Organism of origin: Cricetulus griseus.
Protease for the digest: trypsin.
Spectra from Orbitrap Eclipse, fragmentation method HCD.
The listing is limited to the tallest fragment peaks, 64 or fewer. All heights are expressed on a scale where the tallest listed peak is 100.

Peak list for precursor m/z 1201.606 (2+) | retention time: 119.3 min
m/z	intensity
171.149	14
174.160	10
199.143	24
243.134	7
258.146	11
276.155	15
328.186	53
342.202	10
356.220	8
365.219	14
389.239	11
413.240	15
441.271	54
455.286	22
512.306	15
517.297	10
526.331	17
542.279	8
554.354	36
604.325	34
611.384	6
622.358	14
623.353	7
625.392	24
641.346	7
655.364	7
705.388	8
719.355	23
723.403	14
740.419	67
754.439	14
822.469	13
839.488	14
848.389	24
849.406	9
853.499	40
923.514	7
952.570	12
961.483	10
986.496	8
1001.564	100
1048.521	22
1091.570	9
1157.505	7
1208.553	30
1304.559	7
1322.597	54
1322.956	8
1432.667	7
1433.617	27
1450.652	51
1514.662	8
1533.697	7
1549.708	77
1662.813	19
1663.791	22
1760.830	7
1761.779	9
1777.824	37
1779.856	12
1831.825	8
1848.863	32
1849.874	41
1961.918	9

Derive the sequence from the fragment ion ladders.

The precursor ion (m/z 1201.606, charge 2+) has a neutral mass of 2401.197 Da.

y ions, from the C-terminus, starting at water plus a proton (19.018):
y2 276.155: +257.137 = a gap that fits E + K, or R + T (order open)
y3 389.239: +113.084 = L/I
y4 517.297: +128.058 = Q
y5 604.325: +87.028 = S
y6 719.355: +115.030 = D
y8 961.483: +242.128 = a gap that fits E + L/I, or K + N (order open)
y9 1048.521: +87.038 = S
y10 1208.553: +160.032 = C(+57.02)
y11 1322.597: +114.044 = N
y12 1450.652: +128.055 = Q
y13 1549.708: +99.056 = V
y15 1777.824: +228.116 = a gap that fits D + L/I, or E + V (order open)
y16 1848.863: +71.039 = A
What remains between the final y ion and the whole peptide (MH+)? 553.34 = unidentified residues

b ladder, starting at 1.007 for a proton, read from the N-terminus:
b2 199.143: +198.136 = a mass that would fit V + V
b3 328.186: +129.043 = E
b4 441.271: +113.085 = L/I
b5 554.354: +113.083 = L/I
b6 625.392: +71.038 = A
b7 740.419: +115.027 = D
b8 853.499: +113.080 = L/I
b9 952.570: +99.071 = V

These singly charged ions give only part of the sequence: (198.136 Da)ELLADLVQNC(cam)S(242.128 Da)DSQL(257.137 Da). L = Leu or Ile.

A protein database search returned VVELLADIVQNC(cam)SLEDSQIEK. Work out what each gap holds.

The gap of 198.136 is VV, calculated 198.137.
The gap of 242.128 is LE, calculated 242.127.
The gap of 257.137 is EK, calculated 257.138.
The whole peptide comes to 2401.205 Da, against 2401.197 measured.

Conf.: 99%
Fragment ions: 171.149 -> a2 | 199.143 -> b2 | 243.134 -> internal EL | 258.146 -> y2-H2O | 276.155 -> y2 | 328.186 -> b3 | 342.202 -> internal VEL | 356.220 -> internal ELL | 389.239 -> y3 | 413.240 -> internal LLAD | 441.271 -> b4 | 455.286 -> internal VELL | 517.297 -> y4 | 554.354 -> b5 | 604.325 -> y5 | 625.392 -> b6 | 719.355 -> y6 | 740.419 -> b7 | 853.499 -> b8 | 952.570 -> b9 | 961.483 -> y8 | 1048.521 -> y9 | 1208.553 -> y10 | 1322.597 -> y11 | 1433.617 -> y12-NH3 | 1450.652 -> y12 | 1549.708 -> y13 | 1662.813 -> y14 | 1777.824 -> y15 | 1831.825 -> y16-NH3 | 1848.863 -> y16 | 1849.874 -> y16 isotope